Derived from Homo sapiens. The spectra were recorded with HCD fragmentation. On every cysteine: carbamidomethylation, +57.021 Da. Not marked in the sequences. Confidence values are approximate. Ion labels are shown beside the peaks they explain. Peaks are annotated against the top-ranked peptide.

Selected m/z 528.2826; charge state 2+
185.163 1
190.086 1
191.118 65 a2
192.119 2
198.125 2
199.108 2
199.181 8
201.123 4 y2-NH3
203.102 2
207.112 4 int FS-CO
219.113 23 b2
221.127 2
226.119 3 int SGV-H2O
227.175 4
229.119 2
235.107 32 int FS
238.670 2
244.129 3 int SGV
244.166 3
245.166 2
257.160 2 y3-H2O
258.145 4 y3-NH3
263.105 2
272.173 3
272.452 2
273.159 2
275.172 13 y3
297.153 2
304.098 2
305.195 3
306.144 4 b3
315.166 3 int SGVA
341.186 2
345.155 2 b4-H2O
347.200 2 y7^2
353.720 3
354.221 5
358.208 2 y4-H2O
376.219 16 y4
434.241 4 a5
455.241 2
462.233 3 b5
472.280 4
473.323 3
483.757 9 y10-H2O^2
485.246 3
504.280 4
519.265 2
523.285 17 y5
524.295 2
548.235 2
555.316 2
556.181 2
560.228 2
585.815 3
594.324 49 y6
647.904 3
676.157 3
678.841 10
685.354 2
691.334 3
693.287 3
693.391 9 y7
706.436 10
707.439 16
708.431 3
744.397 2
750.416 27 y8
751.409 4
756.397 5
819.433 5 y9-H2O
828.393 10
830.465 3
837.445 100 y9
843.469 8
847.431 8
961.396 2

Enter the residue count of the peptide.
11 residues.

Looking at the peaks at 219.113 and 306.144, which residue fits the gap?
The residue mass of serine (S) is 87.032, which matches the gap of 87.031.

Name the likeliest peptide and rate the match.
AFSGVAFTGAK (confidence 99%)

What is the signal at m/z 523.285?
The identity of the m/z 523.285 peak is y5: the last 5 residues (FTGAK), charge 1+.